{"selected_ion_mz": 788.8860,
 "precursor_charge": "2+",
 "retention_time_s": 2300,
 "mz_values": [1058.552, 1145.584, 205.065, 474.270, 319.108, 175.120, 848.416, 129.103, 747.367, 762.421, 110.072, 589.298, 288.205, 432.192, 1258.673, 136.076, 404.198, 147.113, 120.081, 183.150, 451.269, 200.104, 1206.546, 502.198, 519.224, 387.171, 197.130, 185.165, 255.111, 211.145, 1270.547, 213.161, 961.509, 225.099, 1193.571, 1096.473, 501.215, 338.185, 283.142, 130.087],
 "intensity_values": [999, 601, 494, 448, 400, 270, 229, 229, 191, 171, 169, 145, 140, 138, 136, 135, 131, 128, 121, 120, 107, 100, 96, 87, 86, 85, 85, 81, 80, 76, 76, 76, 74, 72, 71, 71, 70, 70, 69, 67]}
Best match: M[+15.9949]GNISPLTGTN[+0.9840]GEIR
P(correct): 0.85
Not ruled out: M[+15.9949]GNLSPLTGTN[+0.9840]GEIR - 0.15
Leucine and isoleucine cannot be told apart here.
Elemental formula: C64H109N19O25S
Error: +0.7 ppm
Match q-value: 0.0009
Measured neutral mass: 1575.757 Da
Stretches of unproven order: M1-G2, P6-L7, G9-T10, G12-E13
Explained peaks for the first candidate:
  175.120 y1 +R
  288.205 y2 +I
  474.270 y4 +GE
  589.298 y5 +N[+0.9840]
  747.367 y7 +GT
  848.416 y8 +T
  1058.552 y10 +PL
  1145.584 y11 +S
  1258.673 y12 +I
  205.065 b2 +M[+15.9949]G
  319.108 b3 +N
  432.192 b4 +I
  519.224 b5 +S
  255.111 b3-CH4SO
  501.215 b5-H2O
  502.198 b5-NH3
  404.198 a4
  183.150 PL-CO internal
  211.145 PL internal

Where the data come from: The digesting enzyme was trypsin. The fragments were produced by HCD.